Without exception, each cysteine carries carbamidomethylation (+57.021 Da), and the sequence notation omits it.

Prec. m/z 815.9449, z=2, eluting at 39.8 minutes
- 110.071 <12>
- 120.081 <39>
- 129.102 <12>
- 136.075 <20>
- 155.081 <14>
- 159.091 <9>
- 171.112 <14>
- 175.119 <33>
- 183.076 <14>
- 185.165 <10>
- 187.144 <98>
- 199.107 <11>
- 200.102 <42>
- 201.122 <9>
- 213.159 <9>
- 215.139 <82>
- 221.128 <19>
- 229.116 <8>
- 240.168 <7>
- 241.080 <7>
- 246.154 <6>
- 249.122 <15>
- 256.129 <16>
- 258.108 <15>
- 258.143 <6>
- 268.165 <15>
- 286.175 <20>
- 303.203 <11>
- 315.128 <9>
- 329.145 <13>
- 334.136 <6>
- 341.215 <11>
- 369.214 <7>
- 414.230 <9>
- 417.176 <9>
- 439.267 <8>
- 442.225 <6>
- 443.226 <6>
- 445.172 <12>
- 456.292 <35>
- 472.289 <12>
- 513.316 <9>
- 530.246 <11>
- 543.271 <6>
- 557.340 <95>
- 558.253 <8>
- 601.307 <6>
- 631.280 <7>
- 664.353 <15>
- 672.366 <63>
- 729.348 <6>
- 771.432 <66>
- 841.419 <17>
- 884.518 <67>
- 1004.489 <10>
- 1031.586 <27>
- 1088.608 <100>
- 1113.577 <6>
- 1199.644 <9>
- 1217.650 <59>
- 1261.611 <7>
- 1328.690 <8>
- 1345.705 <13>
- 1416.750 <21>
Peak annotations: y1 +R = 175.12, y2 +A = 246.15, y4 +PL = 456.29, y5 +T = 557.34, y6 +D = 672.37, y7 +V = 771.43, y8 +L = 884.52, y9 +F = 1031.59, y10 +G = 1088.61, y11 +E = 1217.65, y12 +Q = 1345.71, y13 +A = 1416.75, b2 +TL = 215.14, b3 +A = 286.18, b4 +Q = 414.23, b5 +E = 543.27, y4-NH3 = 439.27, y11-H2O = 1199.64, y12-NH3 = 1328.69, y12-H2O²⁺ = 664.35, b3-H2O = 268.17, b7-H2O = 729.35, a2 = 187.14, TP-CO internal = 171.11, LV-CO internal = 185.17, TP internal = 199.11, AQ internal = 200.10, LV internal = 213.16, QE internal = 258.11, QEG internal = 315.13, AQE internal = 329.15, F immonium = 120.08
Matches: {"TLAQEGFLVDTPLAR": 0.99}
Modified residues: none | Calculated monoisotopic mass: 1629.8726 Da | Precursor error: +1.6 ppm | Protein match: Glutathione hydrolase 6 (GGT6, Q6P531) | Organism: Homo sapiens | Stretches of unproven order: T1-L2, P12-L13

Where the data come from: Derived from Homo sapiens. Sample conditions: material: urine; clinical group: healthy; extract: protein fraction (ultrafiltration retentate, digested); fraction: fraction 3-5; method: LC-MS/MS, Q Exactive. The experiment used HCD for fragmentation.